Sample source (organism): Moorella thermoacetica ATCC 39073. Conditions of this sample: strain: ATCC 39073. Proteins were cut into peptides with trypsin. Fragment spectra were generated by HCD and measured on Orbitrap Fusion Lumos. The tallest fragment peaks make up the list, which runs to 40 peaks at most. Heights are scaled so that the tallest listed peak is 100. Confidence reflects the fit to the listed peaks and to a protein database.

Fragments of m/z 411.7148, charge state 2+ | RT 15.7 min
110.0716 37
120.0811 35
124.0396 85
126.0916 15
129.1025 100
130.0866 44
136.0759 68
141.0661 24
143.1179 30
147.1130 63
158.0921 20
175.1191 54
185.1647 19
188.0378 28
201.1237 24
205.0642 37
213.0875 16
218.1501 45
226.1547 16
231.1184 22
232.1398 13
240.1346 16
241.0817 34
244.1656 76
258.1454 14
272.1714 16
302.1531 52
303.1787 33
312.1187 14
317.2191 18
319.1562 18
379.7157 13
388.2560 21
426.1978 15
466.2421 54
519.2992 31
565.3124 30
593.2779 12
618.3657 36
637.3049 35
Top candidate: GM(+15.99)VMAVAK
Probability: 99%
Alternatives: none
Bonds covered: 6 of 7
Measured neutral mass: 821.415 Da
Residues the ladder does not order: G1-M2
Peak identities: 129.10 y1-H2O; 130.09 y1-NH3; 141.07 b2-CH4SO; 147.11 y1; 201.12 y2-NH3; 205.06 b2; 218.15 y2; 240.13 b3-CH4SO; 302.15 int VMA; 317.22 y3; 379.72 p-CH4SO²⁺; 388.26 y4; 519.30 y5; 618.37 y6